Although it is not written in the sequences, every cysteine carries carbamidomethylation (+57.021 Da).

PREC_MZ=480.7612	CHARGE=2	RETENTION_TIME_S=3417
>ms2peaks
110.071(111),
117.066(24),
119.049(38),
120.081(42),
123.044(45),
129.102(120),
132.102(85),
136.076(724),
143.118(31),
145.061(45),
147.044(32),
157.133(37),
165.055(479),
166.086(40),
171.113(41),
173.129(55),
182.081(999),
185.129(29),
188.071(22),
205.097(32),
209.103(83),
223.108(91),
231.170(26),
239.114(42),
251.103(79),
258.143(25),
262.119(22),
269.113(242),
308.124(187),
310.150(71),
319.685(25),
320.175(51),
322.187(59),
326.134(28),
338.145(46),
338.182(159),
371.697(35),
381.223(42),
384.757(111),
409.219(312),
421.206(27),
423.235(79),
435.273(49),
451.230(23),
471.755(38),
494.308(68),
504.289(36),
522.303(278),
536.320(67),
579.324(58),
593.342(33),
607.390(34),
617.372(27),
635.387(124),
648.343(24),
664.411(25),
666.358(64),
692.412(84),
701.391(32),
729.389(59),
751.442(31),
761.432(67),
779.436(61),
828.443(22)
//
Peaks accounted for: 110.071: imm(H); 117.066: int(GS-28); 136.076: imm(Y); 143.118: int(LG-28); 145.061: int(GS); 157.133: int(AL-28); 171.113: int(LG); 173.129: a2; 182.081: y1; 185.129: int(AL); 209.103: int(HA); 239.114: int(TH); 251.103: y2-18; 258.143: int(LGS); 269.113: y2; 308.124: y3-18; 310.150: int(THA); 320.175: b3-18; 322.187: int(HAL); 326.134: y3; 338.182: b3; 371.697: y7-18^2+; 381.223: a4; 409.219: b4; 421.206: y4-18; 423.235: int(THAL); 435.273: int(HALL); 471.755: precursor-18^2+; 494.308: a5; 504.289: b5-18; 522.303: b5; 607.390: a6; 617.372: b6-18; 635.387: b6; 664.411: a7; 692.412: b7; 751.442: a8; 761.432: b8-18; 779.436: b8
Plausible peptides:
  VTHALLGSY	secure, 99%
Modifications: none
Monoisotopic mass: 959.5076 Da
Share of listed intensity explained: 73%
Cleavages seen: 6 of 8
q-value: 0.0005
Measured neutral mass: 959.508 Da
Residues whose order the peaks leave open: V1-H3

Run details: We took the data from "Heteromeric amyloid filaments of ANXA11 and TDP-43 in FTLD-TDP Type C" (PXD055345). Sample from Homo sapiens. The sample: material: prefrontal cortex, sarkosyl-insoluble filament extract; clinical group: FTLD-TDP type C; extract: sarkosyl-insoluble, chymotrypsin digest; fraction: 4. Protease: chymotrypsin. Tandem mass spectra were obtained on Q Exactive Plus by means of HCD fragmentation.